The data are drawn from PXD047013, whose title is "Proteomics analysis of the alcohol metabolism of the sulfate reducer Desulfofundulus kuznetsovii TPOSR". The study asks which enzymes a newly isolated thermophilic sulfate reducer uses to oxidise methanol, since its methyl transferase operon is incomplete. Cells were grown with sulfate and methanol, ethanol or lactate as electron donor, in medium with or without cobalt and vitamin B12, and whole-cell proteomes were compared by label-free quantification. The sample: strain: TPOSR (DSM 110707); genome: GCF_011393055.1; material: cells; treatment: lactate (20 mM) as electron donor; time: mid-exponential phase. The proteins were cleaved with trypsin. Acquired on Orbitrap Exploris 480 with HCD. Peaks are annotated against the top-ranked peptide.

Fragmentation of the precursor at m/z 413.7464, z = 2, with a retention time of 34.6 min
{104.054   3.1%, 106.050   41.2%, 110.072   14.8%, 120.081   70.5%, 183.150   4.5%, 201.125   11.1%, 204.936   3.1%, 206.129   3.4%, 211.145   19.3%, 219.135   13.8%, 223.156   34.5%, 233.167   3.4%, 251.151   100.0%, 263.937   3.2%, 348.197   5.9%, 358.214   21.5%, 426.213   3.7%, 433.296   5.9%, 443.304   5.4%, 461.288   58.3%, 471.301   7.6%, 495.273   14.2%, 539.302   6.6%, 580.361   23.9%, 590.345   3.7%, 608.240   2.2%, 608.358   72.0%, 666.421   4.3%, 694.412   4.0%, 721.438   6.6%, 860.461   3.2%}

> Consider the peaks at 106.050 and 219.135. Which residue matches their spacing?
Here the gap is 113.085, a match for leucine or isoleucine (L/I) with its residue mass of 113.084.

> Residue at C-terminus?
Serine, written S.

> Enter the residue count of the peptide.
A total of 7 residues.

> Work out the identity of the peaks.
y1 at 106.050; imm. H at 110.072; imm. F at 120.081; internal LP-28 at 183.150; y2-18 at 201.125; internal LP at 211.145; y2 at 219.135; a2 at 223.156; b2 at 251.151; internal PLF at 358.214; a4 at 433.296; b4 at 461.288; internal LPLF at 471.301; a5 at 580.361; b5-18 at 590.345; b5 at 608.358; b6 at 721.438

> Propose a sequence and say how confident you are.
1. HLPLFLS, probability 98%

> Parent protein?
(Fe-S)-binding protein (GFC01_11530, A0A6N7ITM9, Desulfofundulus thermobenzoicus), residues 434 to 440 (other genes whose proteins hold it: 1).

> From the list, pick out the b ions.
b2, b4, b5 and b6.

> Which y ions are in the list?
y1 and y2.